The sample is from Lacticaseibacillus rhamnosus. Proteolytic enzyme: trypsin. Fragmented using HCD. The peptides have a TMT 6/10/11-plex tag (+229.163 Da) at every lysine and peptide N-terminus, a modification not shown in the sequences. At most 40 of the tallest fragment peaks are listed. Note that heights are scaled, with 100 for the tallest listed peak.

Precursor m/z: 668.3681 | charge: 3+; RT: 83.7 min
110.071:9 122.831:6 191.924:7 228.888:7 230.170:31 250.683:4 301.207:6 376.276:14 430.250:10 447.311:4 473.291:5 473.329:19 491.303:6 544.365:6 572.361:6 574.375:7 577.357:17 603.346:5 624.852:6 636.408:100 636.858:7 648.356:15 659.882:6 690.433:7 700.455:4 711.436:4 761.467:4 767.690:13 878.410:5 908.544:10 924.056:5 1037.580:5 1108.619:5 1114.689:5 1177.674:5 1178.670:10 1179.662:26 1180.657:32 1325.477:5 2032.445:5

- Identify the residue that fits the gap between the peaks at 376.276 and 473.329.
  The peaks are 97.053 apart, matching proline (P) with residue mass 97.053.

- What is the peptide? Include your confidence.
  AEGFEDTTIVHTPK (confident)

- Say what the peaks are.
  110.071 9 imm H
122.831 6 unknown
191.924 7 unknown
228.888 7 unknown
230.170 31 intact tag
250.683 4 unknown
301.207 6 b1
376.276 14 y1
430.250 10 b2
447.311 4 unknown
473.291 5 unknown
473.329 19 y2
491.303 6 unknown
544.365 6 unknown
572.361 6 unknown
574.375 7 y3
577.357 17 unknown
603.346 5 unknown
624.852 6 unknown
636.408 100 unknown
636.858 7 unknown
648.356 15 unknown
659.882 6 unknown
690.433 7 unknown
700.455 4 unknown
711.436 4 y4
761.467 4 unknown
767.690 13 unknown
878.410 5 b6
908.544 10 unknown
924.056 5 unknown
1037.580 5 unknown
1108.619 5 unknown
1114.689 5 unknown
1177.674 5 unknown
1178.670 10 unknown
1179.662 26 unknown
1180.657 32 unknown
1325.477 5 unknown
2032.445 5 unknown